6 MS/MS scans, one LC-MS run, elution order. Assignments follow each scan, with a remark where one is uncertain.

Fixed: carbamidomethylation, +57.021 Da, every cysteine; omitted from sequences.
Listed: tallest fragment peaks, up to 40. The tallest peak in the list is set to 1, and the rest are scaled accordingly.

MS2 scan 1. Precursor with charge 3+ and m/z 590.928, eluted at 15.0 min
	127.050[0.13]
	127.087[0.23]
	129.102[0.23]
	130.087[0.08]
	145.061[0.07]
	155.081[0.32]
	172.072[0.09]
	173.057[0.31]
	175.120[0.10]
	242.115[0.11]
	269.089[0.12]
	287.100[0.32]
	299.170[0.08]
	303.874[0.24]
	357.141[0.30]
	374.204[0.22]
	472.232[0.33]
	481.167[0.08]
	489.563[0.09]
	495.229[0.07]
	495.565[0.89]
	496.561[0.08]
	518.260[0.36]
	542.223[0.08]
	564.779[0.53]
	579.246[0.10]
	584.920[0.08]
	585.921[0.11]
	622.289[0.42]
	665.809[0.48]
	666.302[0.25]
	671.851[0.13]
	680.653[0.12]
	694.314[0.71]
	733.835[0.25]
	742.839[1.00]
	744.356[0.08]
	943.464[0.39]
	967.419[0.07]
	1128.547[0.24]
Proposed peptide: DGNPGSDGQPGRDGSP[+15.9949]GGK
Assignment confidence: 70%
Assignments:
	127.050[0.13] [unassigned]
	127.087[0.23] [PG-CO internal]
	129.102[0.23] [y1-H2O]
	130.087[0.08] [y1-NH3]
	145.061[0.07] [a2]
	155.081[0.32] [PG internal]
	172.072[0.09] [GN internal]
	173.057[0.31] [b2]
	175.120[0.10] [unassigned]
	242.115[0.11] [PGS internal]
	269.089[0.12] [b3-H2O]
	287.100[0.32] [b3]
	299.170[0.08] [unassigned]
	303.874[0.24] [unassigned]
	357.141[0.30] [PGSD internal]
	374.204[0.22] [y4]
	472.232[0.33] [y10²⁺]
	481.167[0.08] [unassigned]
	489.563[0.09] [unassigned]
	495.229[0.07] [unassigned]
	495.565[0.89] [y16³⁺]
	496.561[0.08] [unassigned]
	518.260[0.36] [y6]
	542.223[0.08] [PGSDGQ internal]
	564.779[0.53] [y12²⁺]
	579.246[0.10] [unassigned]
	584.920[0.08] [p-H2O³⁺]
	585.921[0.11] [unassigned]
	622.289[0.42] [y13²⁺]
	665.809[0.48] [y14²⁺]
	666.302[0.25] [unassigned]
	671.851[0.13] [unassigned]
	680.653[0.12] [unassigned]
	694.314[0.71] [y15²⁺]
	733.835[0.25] [y16-H2O²⁺]
	742.839[1.00] [y16²⁺]
	744.356[0.08] [unassigned]
	943.464[0.39] [y10]
	967.419[0.07] [unassigned]
	1128.547[0.24] [y12]

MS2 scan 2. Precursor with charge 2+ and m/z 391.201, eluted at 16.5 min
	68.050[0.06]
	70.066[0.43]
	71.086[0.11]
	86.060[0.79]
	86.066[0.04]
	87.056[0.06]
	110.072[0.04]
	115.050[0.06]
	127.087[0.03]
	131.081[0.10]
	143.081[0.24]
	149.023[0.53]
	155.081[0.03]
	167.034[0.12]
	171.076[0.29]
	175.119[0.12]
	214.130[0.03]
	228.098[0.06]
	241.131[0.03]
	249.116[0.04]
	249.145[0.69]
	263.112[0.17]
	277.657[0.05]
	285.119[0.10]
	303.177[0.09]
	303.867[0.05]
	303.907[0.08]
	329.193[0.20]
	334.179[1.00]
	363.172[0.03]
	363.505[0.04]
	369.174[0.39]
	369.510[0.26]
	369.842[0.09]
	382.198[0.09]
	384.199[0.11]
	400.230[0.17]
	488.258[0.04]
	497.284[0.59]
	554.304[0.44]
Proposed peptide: GGP[+15.9949]GPAGPR
Assignment confidence: 90%
Assignments:
	68.050[0.06] [unassigned]
	70.066[0.43] [imm P]
	71.086[0.11] [unassigned]
	86.060[0.79] [unassigned]
	86.066[0.04] [unassigned]
	87.056[0.06] [a2]
	110.072[0.04] [unassigned]
	115.050[0.06] [b2]
	127.087[0.03] [GP-CO internal]
	131.081[0.10] [unassigned]
	143.081[0.24] [GP[+15.9949]-CO internal]
	149.023[0.53] [unassigned]
	155.081[0.03] [GP internal]
	167.034[0.12] [unassigned]
	171.076[0.29] [GP[+15.9949] internal]
	175.119[0.12] [y1]
	214.130[0.03] [unassigned]
	228.098[0.06] [b3]
	241.131[0.03] [unassigned]
	249.116[0.04] [unassigned]
	249.145[0.69] [y5²⁺]
	263.112[0.17] [unassigned]
	277.657[0.05] [y6²⁺]
	285.119[0.10] [b4]
	303.177[0.09] [unassigned]
	303.867[0.05] [unassigned]
	303.907[0.08] [unassigned]
	329.193[0.20] [y3]
	334.179[1.00] [y7²⁺]
	363.172[0.03] [unassigned]
	363.505[0.04] [unassigned]
	369.174[0.39] [unassigned]
	369.510[0.26] [unassigned]
	369.842[0.09] [unassigned]
	382.198[0.09] [p-H2O²⁺]
	384.199[0.11] [unassigned]
	400.230[0.17] [y4]
	488.258[0.04] [unassigned]
	497.284[0.59] [y5]
	554.304[0.44] [y6]

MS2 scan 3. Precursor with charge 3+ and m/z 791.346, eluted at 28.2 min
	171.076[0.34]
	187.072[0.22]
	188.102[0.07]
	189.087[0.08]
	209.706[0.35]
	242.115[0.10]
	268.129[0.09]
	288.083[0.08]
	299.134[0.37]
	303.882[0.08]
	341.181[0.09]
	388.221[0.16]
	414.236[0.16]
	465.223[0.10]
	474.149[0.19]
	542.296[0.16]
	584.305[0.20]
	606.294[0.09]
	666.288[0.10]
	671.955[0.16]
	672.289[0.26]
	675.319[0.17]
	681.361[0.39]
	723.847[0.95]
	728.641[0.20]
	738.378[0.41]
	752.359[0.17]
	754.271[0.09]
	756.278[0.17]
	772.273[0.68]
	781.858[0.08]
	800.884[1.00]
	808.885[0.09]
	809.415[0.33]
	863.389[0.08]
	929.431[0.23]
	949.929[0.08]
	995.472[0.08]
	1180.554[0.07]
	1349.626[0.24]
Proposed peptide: GEDGDP[+15.9949]GQPGPP[+15.9949]GPSGEAGPP[+15.9949]GPP[+15.9949]GK
Assignment confidence: 30%
Assignments:
	171.076[0.34] [P[+15.9949]G internal]
	187.072[0.22] [b2]
	188.102[0.07] [unassigned]
	189.087[0.08] [unassigned]
	209.706[0.35] [unassigned]
	242.115[0.10] [GPS internal]
	268.129[0.09] [GPP[+15.9949] internal]
	288.083[0.08] [DGD internal]
	299.134[0.37] [P[+15.9949]GQ internal]
	303.882[0.08] [unassigned]
	341.181[0.09] [y7²⁺]
	388.221[0.16] [unassigned]
	414.236[0.16] [y4]
	465.223[0.10] [unassigned]
	474.149[0.19] [b5]
	542.296[0.16] [unassigned]
	584.305[0.20] [y6]
	606.294[0.09] [unassigned]
	666.288[0.10] [unassigned]
	671.955[0.16] [unassigned]
	672.289[0.26] [unassigned]
	675.319[0.17] [y15²⁺]
	681.361[0.39] [y7]
	723.847[0.95] [y16²⁺]
	728.641[0.20] [unassigned]
	738.378[0.41] [y8]
	752.359[0.17] [y17²⁺]
	754.271[0.09] [b8-H2O]
	756.278[0.17] [unassigned]
	772.273[0.68] [b8]
	781.858[0.08] [unassigned]
	800.884[1.00] [y18²⁺]
	808.885[0.09] [unassigned]
	809.415[0.33] [y9]
	863.389[0.08] [unassigned]
	929.431[0.23] [unassigned]
	949.929[0.08] [unassigned]
	995.472[0.08] [y11]
	1180.554[0.07] [unassigned]
	1349.626[0.24] [y15]

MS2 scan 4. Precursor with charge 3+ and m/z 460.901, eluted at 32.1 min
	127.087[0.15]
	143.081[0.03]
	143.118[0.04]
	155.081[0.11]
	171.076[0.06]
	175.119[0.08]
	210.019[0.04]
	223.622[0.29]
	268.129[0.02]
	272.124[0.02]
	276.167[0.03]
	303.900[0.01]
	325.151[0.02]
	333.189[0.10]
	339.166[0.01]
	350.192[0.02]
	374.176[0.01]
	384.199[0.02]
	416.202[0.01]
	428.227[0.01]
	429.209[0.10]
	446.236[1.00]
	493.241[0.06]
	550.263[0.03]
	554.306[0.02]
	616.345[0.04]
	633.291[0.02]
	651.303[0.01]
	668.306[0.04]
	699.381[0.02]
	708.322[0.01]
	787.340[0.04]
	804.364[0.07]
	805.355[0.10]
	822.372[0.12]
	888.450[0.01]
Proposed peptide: GPP[+15.9949]GPAGTNGIP[+15.9949]GTR
Assignment confidence: 70%
Assignments:
	127.087[0.15] [a2]
	143.081[0.03] [P[+15.9949]G-CO internal]
	143.118[0.04] [unassigned]
	155.081[0.11] [b2]
	171.076[0.06] [P[+15.9949]G internal]
	175.119[0.08] [y1]
	210.019[0.04] [unassigned]
	223.622[0.29] [y4²⁺]
	268.129[0.02] [b3]
	272.124[0.02] [P[+15.9949]GT internal]
	276.167[0.03] [y2]
	303.900[0.01] [unassigned]
	325.151[0.02] [b4]
	333.189[0.10] [y3]
	339.166[0.01] [P[+15.9949]GPA internal]
	350.192[0.02] [unassigned]
	374.176[0.01] [unassigned]
	384.199[0.02] [unassigned]
	416.202[0.01] [unassigned]
	428.227[0.01] [y4-H2O]
	429.209[0.10] [y4-NH3]
	446.236[1.00] [y4]
	493.241[0.06] [b6]
	550.263[0.03] [b7]
	554.306[0.02] [unassigned]
	616.345[0.04] [y6]
	633.291[0.02] [unassigned]
	651.303[0.01] [b8]
	668.306[0.04] [unassigned]
	699.381[0.02] [unassigned]
	708.322[0.01] [unassigned]
	787.340[0.04] [unassigned]
	804.364[0.07] [b10-H2O]
	805.355[0.10] [b10-NH3]
	822.372[0.12] [b10]
	888.450[0.01] [y9]

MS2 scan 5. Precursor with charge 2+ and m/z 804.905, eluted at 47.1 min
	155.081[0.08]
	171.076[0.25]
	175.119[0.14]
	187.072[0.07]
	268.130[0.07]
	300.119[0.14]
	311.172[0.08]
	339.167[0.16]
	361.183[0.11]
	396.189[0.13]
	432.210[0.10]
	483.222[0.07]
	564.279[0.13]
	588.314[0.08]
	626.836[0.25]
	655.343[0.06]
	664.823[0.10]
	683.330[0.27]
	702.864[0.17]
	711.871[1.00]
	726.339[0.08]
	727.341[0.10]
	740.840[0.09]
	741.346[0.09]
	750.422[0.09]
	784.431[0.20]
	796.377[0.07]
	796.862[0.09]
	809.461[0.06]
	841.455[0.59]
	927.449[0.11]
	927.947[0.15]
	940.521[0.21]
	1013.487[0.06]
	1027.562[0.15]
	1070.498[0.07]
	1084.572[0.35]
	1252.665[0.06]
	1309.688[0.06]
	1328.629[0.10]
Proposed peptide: GEP[+15.9949]GPAGSVGP[+15.9949]VGAVGP[+15.9949]R
Assignment confidence: 75%
Assignments:
	155.081[0.08] [GP internal]
	171.076[0.25] [P[+15.9949]G internal]
	175.119[0.14] [y1]
	187.072[0.07] [b2]
	268.130[0.07] [P[+15.9949]GP internal]
	300.119[0.14] [b3]
	311.172[0.08] [unassigned]
	339.167[0.16] [P[+15.9949]GPA internal]
	361.183[0.11] [unassigned]
	396.189[0.13] [P[+15.9949]GPAG internal]
	432.210[0.10] [unassigned]
	483.222[0.07] [P[+15.9949]GPAGS internal]
	564.279[0.13] [unassigned]
	588.314[0.08] [unassigned]
	626.836[0.25] [y14²⁺]
	655.343[0.06] [y15²⁺]
	664.823[0.10] [unassigned]
	683.330[0.27] [unassigned]
	702.864[0.17] [y16-H2O²⁺]
	711.871[1.00] [y16²⁺]
	726.339[0.08] [unassigned]
	727.341[0.10] [unassigned]
	740.840[0.09] [unassigned]
	741.346[0.09] [unassigned]
	750.422[0.09] [unassigned]
	784.431[0.20] [y8]
	796.377[0.07] [unassigned]
	796.862[0.09] [unassigned]
	809.461[0.06] [unassigned]
	841.455[0.59] [y9]
	927.449[0.11] [unassigned]
	927.947[0.15] [unassigned]
	940.521[0.21] [y10]
	1013.487[0.06] [unassigned]
	1027.562[0.15] [y11]
	1070.498[0.07] [unassigned]
	1084.572[0.35] [y12]
	1252.665[0.06] [y14]
	1309.688[0.06] [y15]
	1328.629[0.10] [unassigned]

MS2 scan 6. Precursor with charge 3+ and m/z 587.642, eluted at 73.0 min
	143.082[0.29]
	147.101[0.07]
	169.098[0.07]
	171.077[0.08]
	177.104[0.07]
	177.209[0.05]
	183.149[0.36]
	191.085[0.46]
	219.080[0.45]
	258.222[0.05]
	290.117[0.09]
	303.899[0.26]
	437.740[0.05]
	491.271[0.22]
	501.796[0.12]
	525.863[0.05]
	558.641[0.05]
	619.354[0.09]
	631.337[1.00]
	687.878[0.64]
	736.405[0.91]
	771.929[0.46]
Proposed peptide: SMAPISGDNIRPFISR
Assignment confidence: 90%
Assignments:
	143.082[0.29] [unassigned]
	147.101[0.07] [unassigned]
	169.098[0.07] [AP internal]
	171.077[0.08] [unassigned]
	177.104[0.07] [unassigned]
	177.209[0.05] [unassigned]
	183.149[0.36] [unassigned]
	191.085[0.46] [a2]
	219.080[0.45] [b2]
	258.222[0.05] [unassigned]
	290.117[0.09] [b3]
	303.899[0.26] [unassigned]
	437.740[0.05] [unassigned]
	491.271[0.22] [y13³⁺]
	501.796[0.12] [y8²⁺]
	525.863[0.05] [unassigned]
	558.641[0.05] [unassigned]
	619.354[0.09] [y5]
	631.337[1.00] [y11²⁺]
	687.878[0.64] [y12²⁺]
	736.405[0.91] [y13²⁺]
	771.929[0.46] [y14²⁺]

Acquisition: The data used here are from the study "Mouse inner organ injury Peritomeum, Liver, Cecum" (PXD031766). Material from Mus musculus was analysed. Experimental condition: strain: C57BL/6J; genotype: wild type; material: peritoneum; site: distant wound; treatment: surface matrix labeling with NHS-biotin and distant injury; time: 24 hours post injury; extract: streptavidin pulldown of biotin-labeled matrix. Proteolysis: trypsin. Instrument = Q Exactive HF; fragmentation = HCD.